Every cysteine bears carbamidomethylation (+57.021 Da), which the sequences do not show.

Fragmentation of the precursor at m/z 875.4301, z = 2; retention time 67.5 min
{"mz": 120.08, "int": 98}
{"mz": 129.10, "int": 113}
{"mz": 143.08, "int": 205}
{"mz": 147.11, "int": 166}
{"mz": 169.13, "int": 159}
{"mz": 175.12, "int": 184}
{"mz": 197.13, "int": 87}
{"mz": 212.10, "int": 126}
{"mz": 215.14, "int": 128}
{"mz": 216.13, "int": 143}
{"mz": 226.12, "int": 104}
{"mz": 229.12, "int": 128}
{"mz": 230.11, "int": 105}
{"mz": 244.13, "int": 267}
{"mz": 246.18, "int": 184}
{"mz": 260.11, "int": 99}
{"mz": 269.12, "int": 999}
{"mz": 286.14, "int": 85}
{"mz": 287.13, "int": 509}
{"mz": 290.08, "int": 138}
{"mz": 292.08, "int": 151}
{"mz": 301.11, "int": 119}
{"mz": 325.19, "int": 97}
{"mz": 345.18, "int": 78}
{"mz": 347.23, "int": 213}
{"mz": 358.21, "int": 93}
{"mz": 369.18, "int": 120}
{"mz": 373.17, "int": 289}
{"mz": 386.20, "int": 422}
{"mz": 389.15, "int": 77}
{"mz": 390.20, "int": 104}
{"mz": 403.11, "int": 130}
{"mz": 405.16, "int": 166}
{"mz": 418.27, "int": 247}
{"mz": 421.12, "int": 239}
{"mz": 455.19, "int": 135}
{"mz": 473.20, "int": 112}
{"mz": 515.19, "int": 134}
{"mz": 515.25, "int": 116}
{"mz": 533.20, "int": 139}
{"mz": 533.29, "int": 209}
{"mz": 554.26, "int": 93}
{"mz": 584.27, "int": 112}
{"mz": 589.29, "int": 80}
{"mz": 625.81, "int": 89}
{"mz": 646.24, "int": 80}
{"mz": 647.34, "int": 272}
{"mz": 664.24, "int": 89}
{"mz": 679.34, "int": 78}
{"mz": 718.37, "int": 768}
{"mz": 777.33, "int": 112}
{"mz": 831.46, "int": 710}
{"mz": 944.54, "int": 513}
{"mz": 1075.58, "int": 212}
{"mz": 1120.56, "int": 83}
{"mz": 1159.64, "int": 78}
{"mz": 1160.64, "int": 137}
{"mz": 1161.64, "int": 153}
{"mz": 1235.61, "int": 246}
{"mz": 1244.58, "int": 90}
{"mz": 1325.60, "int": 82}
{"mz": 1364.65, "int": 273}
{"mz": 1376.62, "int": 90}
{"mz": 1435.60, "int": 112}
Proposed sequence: (carb)-VSGVECMIIANDATVK
Certainty: 0.99
Monoisotopic mass: 1748.8437 Da; Error: +1.1 ppm; Intensity explained: 72%; Cleavages seen: 15 of 15; Observed mass: 1748.846 Da
Explained peaks:
{"mz": 120.08, "int": 98} unknown
{"mz": 129.10, "int": 113} y1-18
{"mz": 143.08, "int": 205} b1
{"mz": 147.11, "int": 166} y1
{"mz": 169.13, "int": 159} unknown
{"mz": 175.12, "int": 184} unknown
{"mz": 197.13, "int": 87} unknown
{"mz": 212.10, "int": 126} b2-18
{"mz": 215.14, "int": 128} unknown
{"mz": 216.13, "int": 143} unknown
{"mz": 226.12, "int": 104} internal SGV-18
{"mz": 229.12, "int": 128} internal VE
{"mz": 230.11, "int": 105} b2
{"mz": 244.13, "int": 267} internal SGV
{"mz": 246.18, "int": 184} y2
{"mz": 260.11, "int": 99} unknown
{"mz": 269.12, "int": 999} b3-18
{"mz": 286.14, "int": 85} internal GVE
{"mz": 287.13, "int": 509} b3
{"mz": 290.08, "int": 138} internal EC
{"mz": 292.08, "int": 151} internal CM
{"mz": 301.11, "int": 119} internal AND
{"mz": 325.19, "int": 97} unknown
{"mz": 345.18, "int": 78} unknown
{"mz": 347.23, "int": 213} y3
{"mz": 358.21, "int": 93} a4
{"mz": 369.18, "int": 120} unknown
{"mz": 373.17, "int": 289} internal SGVE
{"mz": 386.20, "int": 422} b4
{"mz": 389.15, "int": 77} internal VEC
{"mz": 390.20, "int": 104} unknown
{"mz": 403.11, "int": 130} internal ECM-18
{"mz": 405.16, "int": 166} internal CMI
{"mz": 418.27, "int": 247} y4
{"mz": 421.12, "int": 239} internal ECM
{"mz": 455.19, "int": 135} unknown
{"mz": 473.20, "int": 112} unknown
{"mz": 515.19, "int": 134} unknown
{"mz": 515.25, "int": 116} b5
{"mz": 533.20, "int": 139} unknown
{"mz": 533.29, "int": 209} y5
{"mz": 554.26, "int": 93} unknown
{"mz": 584.27, "int": 112} unknown
{"mz": 589.29, "int": 80} unknown
{"mz": 625.81, "int": 89} unknown
{"mz": 646.24, "int": 80} unknown
{"mz": 647.34, "int": 272} y6
{"mz": 664.24, "int": 89} unknown
{"mz": 679.34, "int": 78} unknown
{"mz": 718.37, "int": 768} y7
{"mz": 777.33, "int": 112} unknown
{"mz": 831.46, "int": 710} y8
{"mz": 944.54, "int": 513} y9
{"mz": 1075.58, "int": 212} y10
{"mz": 1120.56, "int": 83} unknown
{"mz": 1159.64, "int": 78} unknown
{"mz": 1160.64, "int": 137} unknown
{"mz": 1161.64, "int": 153} unknown
{"mz": 1235.61, "int": 246} y11
{"mz": 1244.58, "int": 90} unknown
{"mz": 1325.60, "int": 82} unknown
{"mz": 1364.65, "int": 273} y12
{"mz": 1376.62, "int": 90} unknown
{"mz": 1435.60, "int": 112} unknown

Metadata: The material is from Homo sapiens. Sample conditions: clinical group: histologically normal; time: adult; material: CD4+ T cells; extract: basic reversed-phase peptide fractionation; method: basic reversed-phase fractionation, LTQ Orbitrap Elite; fraction: 08. Digestion of the proteins employed trypsin. Tandem mass spectra were obtained by HCD.